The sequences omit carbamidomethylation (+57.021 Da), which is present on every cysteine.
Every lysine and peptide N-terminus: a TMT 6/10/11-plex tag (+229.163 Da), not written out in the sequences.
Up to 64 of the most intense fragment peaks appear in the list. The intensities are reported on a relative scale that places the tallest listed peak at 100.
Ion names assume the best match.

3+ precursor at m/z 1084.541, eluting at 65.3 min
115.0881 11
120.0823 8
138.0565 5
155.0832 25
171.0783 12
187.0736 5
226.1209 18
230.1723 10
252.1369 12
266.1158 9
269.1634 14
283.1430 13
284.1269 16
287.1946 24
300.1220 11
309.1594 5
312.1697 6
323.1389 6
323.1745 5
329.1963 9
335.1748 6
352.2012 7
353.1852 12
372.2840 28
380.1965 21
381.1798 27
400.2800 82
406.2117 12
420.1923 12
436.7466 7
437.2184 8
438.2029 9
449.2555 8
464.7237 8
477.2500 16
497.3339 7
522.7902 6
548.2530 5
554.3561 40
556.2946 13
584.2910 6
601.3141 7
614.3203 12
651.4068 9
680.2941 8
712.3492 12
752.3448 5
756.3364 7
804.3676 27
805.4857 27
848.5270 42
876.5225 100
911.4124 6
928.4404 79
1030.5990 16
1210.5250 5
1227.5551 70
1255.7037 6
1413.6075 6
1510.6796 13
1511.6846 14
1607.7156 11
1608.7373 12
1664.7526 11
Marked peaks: 329.1963 is y3, 614.3203 is y6, 928.4404 is y10, 464.7237 is y10^2, 1227.5551 is y13, 1510.6796 is y16, 1607.7156 is y17, 804.3676 is y17^2, 1664.7526 is y18, 287.1946 is b1, 400.2800 is b2, 497.3339 is b3, 554.3561 is b4, 651.4068 is b5, 805.4857 is b7, 876.5225 is b8, 1030.5990 is b10, 1255.7037 is b12, 312.1697 is y3-NH3, 911.4124 is y10-NH3, 1210.5250 is y13-NH3, 372.2840 is a2, 848.5270 is a8, 155.0832 is internal PG, 171.0783 is internal P[+15.9949]G, 187.0736 is internal GE, 226.1209 is internal PQ, 252.1369 is internal PGP, 266.1158 is internal PGE-H2O, 283.1430 is internal GPQ, 284.1269 is internal PGE, 300.1220 is internal GEP[+15.9949], 309.1594 is internal GPPG, 323.1745 is internal PPGA, 380.1965 is internal PGPQ, 381.1798 is internal PPGE, 406.2117 is internal PGPPG, 437.2184 is internal PGPQG, 477.2500 is internal PGPPGA, 584.2910 is internal PGPQGF, 120.0823 is Imm-F, 230.1723 is intact tag, 1511.6846 is y16 isotope
Hits:
1. GLPGPPGAPGPQGFQGPPGEP[+15.9949]GEP[+15.9949]GGSGPMGPR 70%
Neutral mass: 3250.601 Da

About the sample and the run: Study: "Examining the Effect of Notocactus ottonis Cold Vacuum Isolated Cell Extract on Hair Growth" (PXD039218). Protein cleavage by trypsin. The peptide ions were fragmented by HCD; the mass spectrometer was Q Exactive.